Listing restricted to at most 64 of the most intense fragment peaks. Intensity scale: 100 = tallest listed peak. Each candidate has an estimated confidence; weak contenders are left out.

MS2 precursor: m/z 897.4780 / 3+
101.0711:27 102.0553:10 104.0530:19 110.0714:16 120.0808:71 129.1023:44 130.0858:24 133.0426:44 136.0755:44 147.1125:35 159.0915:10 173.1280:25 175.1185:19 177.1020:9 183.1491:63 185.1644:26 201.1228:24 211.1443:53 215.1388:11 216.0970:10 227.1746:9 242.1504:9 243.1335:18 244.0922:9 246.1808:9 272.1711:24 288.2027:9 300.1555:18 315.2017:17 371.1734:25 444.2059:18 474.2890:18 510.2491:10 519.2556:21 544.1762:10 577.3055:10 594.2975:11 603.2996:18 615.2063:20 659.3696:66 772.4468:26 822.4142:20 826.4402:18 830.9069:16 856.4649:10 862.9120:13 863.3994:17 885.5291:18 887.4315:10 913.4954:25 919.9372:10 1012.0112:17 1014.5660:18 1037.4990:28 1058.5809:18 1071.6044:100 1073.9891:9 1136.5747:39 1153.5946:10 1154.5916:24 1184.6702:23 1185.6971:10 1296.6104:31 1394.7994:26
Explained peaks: y1 = 147.1125, y2 = 246.1808, y4 = 474.2890, y6 = 659.3696, y7 = 772.4468, y8 = 885.5291, y9 = 1014.5660, y10 = 1071.6044, y11 = 1184.6702, y13 = 1394.7994, b5 = 594.2975, b7 = 822.4142, b9 = 1037.4990, b9 2+ = 519.2556, b10 = 1136.5747, b11 = 1296.6104, y1-H2O = 129.1023, y1-NH3 = 130.0858, b9-H2O 2+ = 510.2491, a2 = 185.1644, int IGE = 300.1555, int C(cam)PL = 371.1734, int VESQ = 444.2059, imm(Q) = 101.0711, imm(E) = 102.0553, imm(M) = 104.0530, imm(H) = 110.0714, imm(C(cam)) = 133.0426
Candidate peptides:
* VLPHM(ox)VESQVC(cam)PLIGEILGQLDVK (high, 99%)
Chemical formula: C119H200N30O36S2
Calculated mass: 2689.4183 Da
Precursor error: -2.3 ppm
Backbone bonds with an ion: 14 of 23
Protein: BPI fold-containing family A member 3 (BPIFA3, Q9BQP9)
Location: 199-222
Order not fixed by the main ion series: V1-M5, V6-E7, S8-Q9, P12-L13, G19-Q20, L21-D22

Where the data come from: The sample comes from Homo sapiens. Protease for the digest: trypsin. Fragmentation by HCD.